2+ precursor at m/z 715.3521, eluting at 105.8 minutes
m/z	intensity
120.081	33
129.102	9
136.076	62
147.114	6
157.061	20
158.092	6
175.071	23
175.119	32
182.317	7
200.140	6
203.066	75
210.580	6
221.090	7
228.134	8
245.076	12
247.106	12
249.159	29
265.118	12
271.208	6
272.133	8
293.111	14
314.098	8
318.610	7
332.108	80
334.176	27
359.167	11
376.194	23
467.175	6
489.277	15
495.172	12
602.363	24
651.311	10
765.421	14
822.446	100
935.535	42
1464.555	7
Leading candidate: SDEYIGYLISNR
Probability correct: 99%
Competing matches: nothing close
Calculated monoisotopic mass: 1428.6885 Da | Precursor error: +0.8 ppm | Protein: Protease 3 (ptrA, B4F2F8) | Location: 308-319 | Organism: Proteus mirabilis | Neutral mass: 1428.690 Da | Order taken from the database: S1-D2, S10-N11
Identified fragments:
120.081	33	n/a
129.102	9	n/a
136.076	62	immonium Y
147.114	6	n/a
157.061	20	n/a
158.092	6	y1-NH3
175.071	23	a2
175.119	32	y1
182.317	7	n/a
200.140	6	n/a
203.066	75	b2
210.580	6	n/a
221.090	7	internal GY
228.134	8	n/a
245.076	12	internal DE
247.106	12	n/a
249.159	29	n/a
265.118	12	internal EY-CO
271.208	6	n/a
272.133	8	y2-NH3
293.111	14	internal EY
314.098	8	b3-H2O
318.610	7	n/a
332.108	80	b3
334.176	27	internal YIG
359.167	11	y3-NH3
376.194	23	y3
467.175	6	a4
489.277	15	y4
495.172	12	b4
602.363	24	y5
651.311	10	n/a
765.421	14	y6
822.446	100	y7
935.535	42	y8
1464.555	7	n/a

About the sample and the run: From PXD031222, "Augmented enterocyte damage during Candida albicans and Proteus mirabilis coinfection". The study's record names Candida albicans and Proteus mirabilis HI4320. The sample: strain: HI4320; medium: KBM cell culture medium; treatment: none (unconditioned medium); time: 5 h. Digested with trypsin. MS used: Q Exactive HF.